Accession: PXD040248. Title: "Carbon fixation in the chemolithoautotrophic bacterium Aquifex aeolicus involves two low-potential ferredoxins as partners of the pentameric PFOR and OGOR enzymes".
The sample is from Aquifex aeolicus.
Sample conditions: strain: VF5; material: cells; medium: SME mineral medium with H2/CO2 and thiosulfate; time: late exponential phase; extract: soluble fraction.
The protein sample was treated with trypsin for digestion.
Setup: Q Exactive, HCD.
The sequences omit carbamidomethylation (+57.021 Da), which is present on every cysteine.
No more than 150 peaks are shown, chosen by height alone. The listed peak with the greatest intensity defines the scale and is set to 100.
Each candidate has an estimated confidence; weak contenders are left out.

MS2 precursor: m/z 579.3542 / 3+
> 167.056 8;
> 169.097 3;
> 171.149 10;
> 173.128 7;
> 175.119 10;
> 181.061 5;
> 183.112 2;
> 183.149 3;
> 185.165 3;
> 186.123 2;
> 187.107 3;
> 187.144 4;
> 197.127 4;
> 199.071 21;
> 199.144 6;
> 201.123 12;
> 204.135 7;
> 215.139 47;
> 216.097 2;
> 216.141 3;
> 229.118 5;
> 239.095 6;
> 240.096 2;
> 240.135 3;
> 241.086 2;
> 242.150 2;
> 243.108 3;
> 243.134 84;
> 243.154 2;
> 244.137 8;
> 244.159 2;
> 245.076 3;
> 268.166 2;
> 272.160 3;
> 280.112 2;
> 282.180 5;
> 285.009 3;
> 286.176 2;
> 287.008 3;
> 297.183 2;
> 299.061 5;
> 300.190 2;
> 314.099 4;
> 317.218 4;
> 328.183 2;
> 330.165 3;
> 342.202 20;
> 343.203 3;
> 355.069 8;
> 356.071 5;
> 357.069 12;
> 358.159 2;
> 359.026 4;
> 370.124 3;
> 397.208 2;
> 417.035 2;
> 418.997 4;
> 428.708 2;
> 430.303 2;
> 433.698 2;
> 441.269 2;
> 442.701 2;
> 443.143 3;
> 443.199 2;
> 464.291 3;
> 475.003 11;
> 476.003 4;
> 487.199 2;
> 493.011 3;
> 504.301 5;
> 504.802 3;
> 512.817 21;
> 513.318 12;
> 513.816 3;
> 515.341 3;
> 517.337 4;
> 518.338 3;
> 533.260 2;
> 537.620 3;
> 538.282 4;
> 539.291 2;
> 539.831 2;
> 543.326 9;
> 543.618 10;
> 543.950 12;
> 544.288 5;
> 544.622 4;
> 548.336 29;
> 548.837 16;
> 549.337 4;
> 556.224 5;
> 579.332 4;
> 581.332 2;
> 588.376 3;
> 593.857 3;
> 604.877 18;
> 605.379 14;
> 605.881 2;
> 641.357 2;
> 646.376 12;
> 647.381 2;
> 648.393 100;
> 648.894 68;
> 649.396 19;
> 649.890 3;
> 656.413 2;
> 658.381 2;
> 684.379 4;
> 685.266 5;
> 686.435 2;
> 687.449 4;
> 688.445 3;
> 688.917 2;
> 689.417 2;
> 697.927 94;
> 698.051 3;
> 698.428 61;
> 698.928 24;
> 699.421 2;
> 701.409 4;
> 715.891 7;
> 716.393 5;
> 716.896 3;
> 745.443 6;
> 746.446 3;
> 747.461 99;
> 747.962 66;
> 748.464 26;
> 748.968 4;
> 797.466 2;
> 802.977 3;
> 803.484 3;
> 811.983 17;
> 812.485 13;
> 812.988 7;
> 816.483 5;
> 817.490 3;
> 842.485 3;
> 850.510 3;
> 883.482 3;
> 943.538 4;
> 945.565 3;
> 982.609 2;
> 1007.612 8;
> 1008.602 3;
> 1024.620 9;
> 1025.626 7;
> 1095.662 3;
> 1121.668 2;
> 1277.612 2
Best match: LEVVSIAPLIGEAIRR
Match probability: 99%
Modified residues: none | Formula: C78H138N22O22 | Precursor error: +3.0 ppm | Share of listed intensity explained: 74% | Bonds covered: 11 of 15 | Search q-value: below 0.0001 | Protein: Ribose-phosphate pyrophosphokinase (prs, O67556) | Protein positions: 284-299 | Precursor neutral mass: 1735.041 Da | Order taken from the database: G11-E12, A13-R15
Labelled peaks: 175.119 -> y1; 515.341 -> y4; 701.409 -> y6; 464.291 -> y8++; 1024.620 -> y9; 512.817 -> y9++; 1095.662 -> y10; 548.336 -> y10++; 604.877 -> y11++; 648.393 -> y12++; 697.927 -> y13++; 747.461 -> y14++; 811.983 -> y15++; 243.134 -> b2; 342.202 -> b3; 441.269 -> b4; 684.379 -> y6-NH3; 797.466 -> y7-NH3; 504.301 -> y9-NH3++; 688.917 -> y13-H2O++; 802.977 -> y15-H2O++; 215.139 -> a2; 169.097 -> internal AP; 171.149 -> internal VV-CO; 173.128 -> internal SI-CO; 183.112 -> internal SI-H2O; 187.107 -> internal VS; 199.144 -> internal VV; 201.123 -> internal SI; 229.118 -> internal EV; 268.166 -> internal VVS-H2O; 272.160 -> internal SIA; 282.180 -> internal IAP; 286.176 -> internal VVS; 300.190 -> internal VSI; 581.332 -> internal PLIGEA; 216.141 -> a2 13C; 244.137 -> b2 13C; 343.203 -> b3 13C; 504.802 -> y9-NH3++ 13C; 513.318 -> y9++ 13C; 513.816 -> y9++ 13C2; 548.837 -> y10++ 13C; 549.337 -> y10++ 13C2; 605.379 -> y11++ 13C; 605.881 -> y11++ 13C2; 648.894 -> y12++ 13C; 649.396 -> y12++ 13C2; 689.417 -> y13-H2O++ 13C; 698.428 -> y13++ 13C; 698.928 -> y13++ 13C2; 747.962 -> y14++ 13C; 748.464 -> y14++ 13C2; 748.968 -> y14++ 13C3; 803.484 -> y15-H2O++ 13C; 812.485 -> y15++ 13C; 812.988 -> y15++ 13C2; 1025.626 -> y9 13C